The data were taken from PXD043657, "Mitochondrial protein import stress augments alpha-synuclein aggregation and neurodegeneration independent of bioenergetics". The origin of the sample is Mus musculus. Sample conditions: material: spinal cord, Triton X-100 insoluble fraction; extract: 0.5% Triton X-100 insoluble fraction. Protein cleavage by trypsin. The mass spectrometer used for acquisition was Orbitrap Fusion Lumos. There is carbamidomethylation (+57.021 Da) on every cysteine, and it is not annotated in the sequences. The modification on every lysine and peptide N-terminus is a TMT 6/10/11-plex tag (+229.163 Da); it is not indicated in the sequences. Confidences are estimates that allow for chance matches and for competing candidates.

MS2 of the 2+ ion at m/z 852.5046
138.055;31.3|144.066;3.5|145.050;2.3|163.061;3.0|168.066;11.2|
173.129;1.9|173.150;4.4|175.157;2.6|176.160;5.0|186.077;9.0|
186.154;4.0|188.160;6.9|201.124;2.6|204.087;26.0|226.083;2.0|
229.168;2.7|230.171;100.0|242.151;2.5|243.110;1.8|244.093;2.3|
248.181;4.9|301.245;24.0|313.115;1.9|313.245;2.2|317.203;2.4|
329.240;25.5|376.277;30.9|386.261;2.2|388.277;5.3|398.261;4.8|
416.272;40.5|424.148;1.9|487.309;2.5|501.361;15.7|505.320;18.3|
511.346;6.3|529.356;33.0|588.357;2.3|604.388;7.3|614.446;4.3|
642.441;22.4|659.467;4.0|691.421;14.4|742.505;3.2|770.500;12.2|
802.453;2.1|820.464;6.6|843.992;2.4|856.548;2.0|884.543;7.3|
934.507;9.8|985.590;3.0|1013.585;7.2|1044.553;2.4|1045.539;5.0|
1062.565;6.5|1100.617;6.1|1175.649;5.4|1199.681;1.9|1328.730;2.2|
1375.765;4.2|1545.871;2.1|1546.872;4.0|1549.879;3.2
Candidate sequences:
- VSLLQNESVEK (99%)
Modified residues: only the fixed ones
Molecular formula: C69[13C]8H132N16[15N]2O24
Calculated mass: 1702.9871 Da
Backbone bonds with an ion: 10 of 10
Measured neutral mass: 1702.995 Da
Order not fixed by the main ion series: none
Assignments: cleaved tag = 230.171, b_2+ = 416.272, b_3+ = 529.356, y_1+ = 376.277, b_1+ = 329.240, a_1+ = 301.245, b_4+ = 642.441, y_2+ = 505.320, a_3+ = 501.361, y_4+ = 691.421, b_5+ = 770.500, y_6+ = 934.507, y_3+ = 604.388, b_6+ = 884.543, b_7+ = 1013.585, y_5+ = 820.464, y_7+ = 1062.565, b_3-H2O+ = 511.346, b_8+ = 1100.617, y_8+ = 1175.649, a_2+ = 388.277, y_7-NH3+ = 1045.539, b_2-H2O+ = 398.261, a_4+ = 614.446, y_10+ = 1375.765, a_5+ = 742.505, a_7+ = 985.590, int. SL = 201.124, int. LQ = 242.151, y_2-H2O+ = 487.309, parent-NH3++ = 843.992, y_7-H2O+ = 1044.553, int. NE = 244.093, b_10+ = 1328.730, y_5-H2O+ = 802.453, int. NE-H2O = 226.083, a_6+ = 856.548, int. SL-CO = 173.129, b_9+ = 1199.681, int. QN = 243.110